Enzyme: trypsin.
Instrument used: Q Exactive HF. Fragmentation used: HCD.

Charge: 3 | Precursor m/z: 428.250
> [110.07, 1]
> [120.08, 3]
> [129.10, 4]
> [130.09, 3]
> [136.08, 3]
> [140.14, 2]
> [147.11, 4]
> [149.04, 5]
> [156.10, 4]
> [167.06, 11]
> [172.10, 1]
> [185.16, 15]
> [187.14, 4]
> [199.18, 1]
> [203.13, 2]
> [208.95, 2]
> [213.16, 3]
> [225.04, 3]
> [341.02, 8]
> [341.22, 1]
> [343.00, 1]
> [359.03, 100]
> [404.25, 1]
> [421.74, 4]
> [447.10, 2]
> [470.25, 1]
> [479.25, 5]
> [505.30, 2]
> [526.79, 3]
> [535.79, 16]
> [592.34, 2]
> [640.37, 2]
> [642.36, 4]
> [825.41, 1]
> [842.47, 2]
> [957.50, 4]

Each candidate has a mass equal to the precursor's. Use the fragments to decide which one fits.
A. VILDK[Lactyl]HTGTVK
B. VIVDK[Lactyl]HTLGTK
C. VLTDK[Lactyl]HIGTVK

Select A (VILDK[Lactyl]HTGTVK).

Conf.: good, 90%
Ions assigned:
110.07 → imm H
129.10 → y1-H2O
130.09 → y1-NH3
147.11 → y1
185.16 → a2
213.16 → b2
404.25 → y4
421.74 → y7 2+
470.25 → y8-H2O 2+
479.25 → y8 2+
505.30 → y5
526.79 → y9-H2O 2+
535.79 → y9 2+
592.34 → y10 2+
642.36 → y6
842.47 → y7
957.50 → y8